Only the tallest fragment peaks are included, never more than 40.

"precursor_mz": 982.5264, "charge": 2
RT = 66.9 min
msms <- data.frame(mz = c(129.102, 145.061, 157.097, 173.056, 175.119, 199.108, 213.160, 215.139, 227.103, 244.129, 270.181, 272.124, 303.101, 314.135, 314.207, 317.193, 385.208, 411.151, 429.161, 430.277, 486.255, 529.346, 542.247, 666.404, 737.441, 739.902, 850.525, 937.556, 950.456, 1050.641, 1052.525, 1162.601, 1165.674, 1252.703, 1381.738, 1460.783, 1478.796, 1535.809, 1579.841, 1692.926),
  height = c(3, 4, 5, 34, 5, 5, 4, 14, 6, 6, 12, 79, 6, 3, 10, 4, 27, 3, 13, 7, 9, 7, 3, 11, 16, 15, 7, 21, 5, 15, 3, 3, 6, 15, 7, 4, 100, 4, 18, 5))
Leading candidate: [Carbamyl]-EVLTPESDISIAHVLAAR
ID confidence: near certain
Mods: carbamylation on the N-terminus; Molecular formula: C85H142N24O29; Monoisotopic mass: 1963.0375 Da; Precursor neutral mass: 1963.038 Da; Order not fixed by the main ion series: none
Peak assignments: 175.119 is y1+; 317.193 is y3+; 430.277 is y4+; 529.346 is y5+; 666.404 is y6+; 737.441 is y7+; 850.525 is y8+; 937.556 is y9+; 1050.641 is y10+; 1165.674 is y11+; 1252.703 is y12+; 1381.738 is y13+; 1478.796 is y14+; 739.902 is y14++; 1579.841 is y15+; 1692.926 is y16+; 173.056 is b1+; 272.124 is b2+; 385.208 is b3+; 486.255 is b4+; 1460.783 is y14-H2O+; 145.061 is a1+; 244.129 is a2+; 199.108 is TP internal; 213.160 is VL internal; 215.139 is LT internal; 227.103 is PE internal; 314.135 is PES internal; 314.207 is VLT internal; 429.161 is PESD internal; 542.247 is PESDI internal

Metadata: The sample was prepared from Homo sapiens. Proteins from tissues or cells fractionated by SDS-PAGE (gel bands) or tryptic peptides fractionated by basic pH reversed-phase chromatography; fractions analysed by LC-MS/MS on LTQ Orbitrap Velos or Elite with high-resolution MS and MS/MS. Conditions of this sample: clinical group: histologically normal; time: adult; material: CD4+ T cells; extract: basic reversed-phase peptide fractionation; method: basic reversed-phase fractionation, LTQ Orbitrap Elite; fraction: 22. The digestion used trypsin. The experiment used HCD for fragmentation.